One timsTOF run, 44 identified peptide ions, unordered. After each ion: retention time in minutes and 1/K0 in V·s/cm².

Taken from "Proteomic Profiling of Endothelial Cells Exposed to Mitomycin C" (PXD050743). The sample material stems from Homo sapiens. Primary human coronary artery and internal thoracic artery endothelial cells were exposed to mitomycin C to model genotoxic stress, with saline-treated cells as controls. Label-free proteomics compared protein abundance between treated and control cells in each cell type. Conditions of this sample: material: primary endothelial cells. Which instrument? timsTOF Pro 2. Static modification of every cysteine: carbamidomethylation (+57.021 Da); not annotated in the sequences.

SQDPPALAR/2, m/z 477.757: 11.5 min, 1/K0 0.860
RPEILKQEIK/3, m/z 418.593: 12.8 min, 1/K0 0.797
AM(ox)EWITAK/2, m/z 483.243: 18.5 min, 1/K0 0.829
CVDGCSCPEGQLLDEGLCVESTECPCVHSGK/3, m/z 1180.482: 40.6 min, 1/K0 1.105
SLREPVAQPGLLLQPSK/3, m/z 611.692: 35.8 min, 1/K0 0.856
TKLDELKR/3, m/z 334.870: 8.6 min, 1/K0 0.706
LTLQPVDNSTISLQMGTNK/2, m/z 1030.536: 44.0 min, 1/K0 1.222
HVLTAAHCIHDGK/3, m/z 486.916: 7.7 min, 1/K0 0.821
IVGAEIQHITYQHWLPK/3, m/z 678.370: 39.8 min, 1/K0 0.940
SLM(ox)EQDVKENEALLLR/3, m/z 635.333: 31.5 min, 1/K0 0.908
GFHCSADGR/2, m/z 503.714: 6.3 min, 1/K0 0.835
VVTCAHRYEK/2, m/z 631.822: 6.0 min, 1/K0 0.961
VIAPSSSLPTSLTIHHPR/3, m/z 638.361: 29.9 min, 1/K0 0.905
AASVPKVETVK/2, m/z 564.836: 12.7 min, 1/K0 0.942
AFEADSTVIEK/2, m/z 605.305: 20.2 min, 1/K0 0.909
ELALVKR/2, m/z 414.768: 13.7 min, 1/K0 0.783
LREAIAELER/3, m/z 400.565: 20.0 min, 1/K0 0.724
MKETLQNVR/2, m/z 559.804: 10.0 min, 1/K0 0.907
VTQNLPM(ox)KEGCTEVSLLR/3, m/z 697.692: 26.9 min, 1/K0 0.971
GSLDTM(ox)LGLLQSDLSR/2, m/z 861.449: 50.2 min, 1/K0 1.109
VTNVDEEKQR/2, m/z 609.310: 5.9 min, 1/K0 0.913
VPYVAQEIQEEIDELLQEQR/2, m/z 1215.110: 63.1 min, 1/K0 1.278
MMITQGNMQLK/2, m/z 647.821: 27.8 min, 1/K0 0.941
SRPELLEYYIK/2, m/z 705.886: 36.5 min, 1/K0 1.019
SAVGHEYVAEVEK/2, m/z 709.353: 14.6 min, 1/K0 1.008
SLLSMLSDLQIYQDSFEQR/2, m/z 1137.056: 62.6 min, 1/K0 1.264
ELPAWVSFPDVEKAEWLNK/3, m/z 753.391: 57.7 min, 1/K0 0.892
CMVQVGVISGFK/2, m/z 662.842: 42.0 min, 1/K0 0.966
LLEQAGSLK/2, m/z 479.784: 17.4 min, 1/K0 0.825
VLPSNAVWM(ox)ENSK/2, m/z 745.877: 25.6 min, 1/K0 1.003
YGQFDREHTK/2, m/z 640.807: 7.0 min, 1/K0 0.932
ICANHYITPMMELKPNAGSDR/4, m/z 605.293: 33.5 min, 1/K0 0.900
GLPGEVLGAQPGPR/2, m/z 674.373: 29.2 min, 1/K0 0.938
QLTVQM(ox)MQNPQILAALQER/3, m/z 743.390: 49.9 min, 1/K0 0.988
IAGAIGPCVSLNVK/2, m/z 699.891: 36.1 min, 1/K0 0.999
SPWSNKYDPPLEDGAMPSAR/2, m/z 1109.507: 32.8 min, 1/K0 1.185
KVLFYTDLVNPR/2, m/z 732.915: 38.9 min, 1/K0 1.061
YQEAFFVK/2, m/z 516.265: 29.0 min, 1/K0 0.848
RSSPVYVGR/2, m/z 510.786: 9.3 min, 1/K0 0.865
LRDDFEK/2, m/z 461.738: 9.3 min, 1/K0 0.849
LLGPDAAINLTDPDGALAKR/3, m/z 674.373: 45.1 min, 1/K0 0.902
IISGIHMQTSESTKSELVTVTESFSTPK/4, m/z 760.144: 44.4 min, 1/K0 0.995
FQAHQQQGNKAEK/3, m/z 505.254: 5.2 min, 1/K0 0.807
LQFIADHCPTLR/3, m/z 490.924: 29.6 min, 1/K0 0.808